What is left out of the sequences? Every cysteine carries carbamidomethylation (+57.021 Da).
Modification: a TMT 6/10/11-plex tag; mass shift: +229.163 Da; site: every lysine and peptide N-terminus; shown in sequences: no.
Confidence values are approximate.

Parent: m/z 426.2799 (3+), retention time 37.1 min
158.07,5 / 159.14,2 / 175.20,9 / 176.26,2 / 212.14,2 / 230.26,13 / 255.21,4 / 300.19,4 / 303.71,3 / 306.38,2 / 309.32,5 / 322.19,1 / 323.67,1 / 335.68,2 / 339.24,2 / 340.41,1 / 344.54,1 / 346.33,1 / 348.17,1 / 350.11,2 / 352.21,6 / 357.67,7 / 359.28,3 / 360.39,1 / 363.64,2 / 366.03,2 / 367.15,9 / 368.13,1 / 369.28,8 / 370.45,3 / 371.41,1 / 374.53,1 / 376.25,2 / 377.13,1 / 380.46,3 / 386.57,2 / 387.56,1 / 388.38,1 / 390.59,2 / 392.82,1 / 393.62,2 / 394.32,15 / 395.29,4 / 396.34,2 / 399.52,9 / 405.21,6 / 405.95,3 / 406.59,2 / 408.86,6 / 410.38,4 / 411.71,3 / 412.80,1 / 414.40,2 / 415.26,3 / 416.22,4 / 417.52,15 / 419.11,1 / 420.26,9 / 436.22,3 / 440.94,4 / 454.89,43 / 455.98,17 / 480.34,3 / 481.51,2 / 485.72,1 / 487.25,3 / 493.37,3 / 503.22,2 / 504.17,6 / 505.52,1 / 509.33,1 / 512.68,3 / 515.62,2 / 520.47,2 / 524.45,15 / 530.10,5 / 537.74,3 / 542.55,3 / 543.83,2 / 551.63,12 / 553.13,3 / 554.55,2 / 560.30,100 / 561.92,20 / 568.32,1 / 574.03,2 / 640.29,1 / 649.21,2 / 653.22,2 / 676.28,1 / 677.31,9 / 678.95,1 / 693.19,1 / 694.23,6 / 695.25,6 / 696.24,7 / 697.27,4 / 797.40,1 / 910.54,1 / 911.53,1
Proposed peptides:
1) HLAKPPR 99%
PTMs: only the fixed ones; Mass error: -0.2 ppm; Matched intensity: 22%; Bonds covered: 4 of 6; Protein: Cation channel family protein (PAPYR_841, A0ABQ8UZM6); Species: Paratrimastix pyriformis; Measured neutral mass: 1275.818 Da
Fragment matches:
175.20 → y1
255.21 → y2-NH3
352.21 → y3-NH3
367.15 → b1
368.13 → b1 iso1
369.28 → y3
370.45 → y3 iso1
399.52 → y5^2
420.26 → p-H2O^3
454.89 → b4^2
480.34 → b2
551.63 → b3 or b6^2

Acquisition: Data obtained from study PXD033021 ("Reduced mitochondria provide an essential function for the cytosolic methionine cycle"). Material from Paratrimastix pyriformis was analysed. Experimental condition: material: cells; tmt channels: differential centrifugation subcellular fractions (LOPIT). For digestion, trypsin was used. Peptides were fragmented with CID and the spectra were recorded on Orbitrap Fusion. The fragment scans are low resolution (about ±0.5 m/z).